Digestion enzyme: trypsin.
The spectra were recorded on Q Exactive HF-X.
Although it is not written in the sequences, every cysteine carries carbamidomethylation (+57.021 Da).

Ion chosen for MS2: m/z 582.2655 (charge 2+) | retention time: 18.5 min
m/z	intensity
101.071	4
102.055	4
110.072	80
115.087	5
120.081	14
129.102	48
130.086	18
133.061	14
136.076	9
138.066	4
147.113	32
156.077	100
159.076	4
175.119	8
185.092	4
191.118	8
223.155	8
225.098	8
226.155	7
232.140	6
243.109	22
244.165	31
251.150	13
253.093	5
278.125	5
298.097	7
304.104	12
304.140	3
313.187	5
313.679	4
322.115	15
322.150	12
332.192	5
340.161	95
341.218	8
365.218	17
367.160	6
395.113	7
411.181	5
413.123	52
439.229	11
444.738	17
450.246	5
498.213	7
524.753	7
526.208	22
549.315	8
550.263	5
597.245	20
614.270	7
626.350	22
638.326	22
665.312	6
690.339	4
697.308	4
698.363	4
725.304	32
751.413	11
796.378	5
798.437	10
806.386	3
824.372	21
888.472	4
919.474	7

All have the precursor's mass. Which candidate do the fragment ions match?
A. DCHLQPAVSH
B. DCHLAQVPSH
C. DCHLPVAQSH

The answer is B, DCHLAQVPSH.

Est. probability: 99%
Peak labels: 101.071 is Q immonium, 110.072 is H immonium, 138.066 is y1-H2O, 156.077 is y1, 185.092 is int(PS), 223.155 is int(HL-CO), 225.098 is y2-H2O, 243.109 is y2, 251.150 is int(HL), 298.097 is int(CH), 313.187 is int(LAQ), 322.150 is y3-H2O, 340.161 is y3, 395.113 is b3-H2O, 411.181 is int(CHL), 413.123 is b3, 439.229 is y4, 444.738 is y8^2, 450.246 is int(HLAQ), 498.213 is a4, 524.753 is y9^2, 526.208 is b4, 550.263 is y5-NH3, 597.245 is b5, 638.326 is y6, 697.308 is a6, 725.304 is b6, 751.413 is y7, 796.378 is a7, 824.372 is b7, 888.472 is y8